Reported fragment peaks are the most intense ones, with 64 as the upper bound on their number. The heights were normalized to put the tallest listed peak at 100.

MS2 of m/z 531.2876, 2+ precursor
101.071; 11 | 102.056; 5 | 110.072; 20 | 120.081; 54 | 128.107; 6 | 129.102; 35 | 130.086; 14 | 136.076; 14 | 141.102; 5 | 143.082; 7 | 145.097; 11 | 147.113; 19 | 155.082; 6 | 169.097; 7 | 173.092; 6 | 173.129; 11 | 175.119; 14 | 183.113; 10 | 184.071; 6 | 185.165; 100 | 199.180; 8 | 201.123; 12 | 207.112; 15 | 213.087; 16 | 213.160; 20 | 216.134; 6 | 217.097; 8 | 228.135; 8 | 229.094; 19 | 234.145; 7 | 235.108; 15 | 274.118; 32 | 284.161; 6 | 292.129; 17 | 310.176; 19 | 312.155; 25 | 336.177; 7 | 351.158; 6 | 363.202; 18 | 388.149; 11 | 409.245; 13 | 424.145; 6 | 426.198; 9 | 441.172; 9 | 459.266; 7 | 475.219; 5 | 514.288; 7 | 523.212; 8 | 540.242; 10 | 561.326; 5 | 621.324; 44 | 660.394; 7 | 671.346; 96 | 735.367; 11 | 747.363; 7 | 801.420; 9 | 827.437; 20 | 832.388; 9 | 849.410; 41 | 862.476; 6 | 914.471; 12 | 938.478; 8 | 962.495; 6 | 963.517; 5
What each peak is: 147.113: y1 +K; 310.176: y2 +Y; 409.245: y3 +V; 621.324: y5 +PD; 735.367: y6 +N; 849.410: y7 +N; 962.495: y8 +I; 213.160: b2 +VI; 129.102: y1-H2O; 130.086: y1-NH3; 832.388: y7-NH3; 185.165: a2; 312.155: PDV internal; 426.198: NPDV internal; 441.172: NNPD internal; 475.219: PDVY internal; 136.076: immonium Y
Interpretation: VINNPDVYK (prob. 99%)
Chemical formula: C48H76N12O15
Precursor error: +5.0 ppm
Matched intensity: 39%
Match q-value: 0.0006
Protein: Nascent polypeptide-associated complex subunit alpha (Nacalpha, Q94518)
Protein's organism: Drosophila melanogaster
Measured neutral mass: 1060.561 Da
Cleavage: one end was not made by the enzyme

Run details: The sample originates from Drosophila melanogaster. Protease: trypsin. Run on Q Exactive, fragmented with HCD.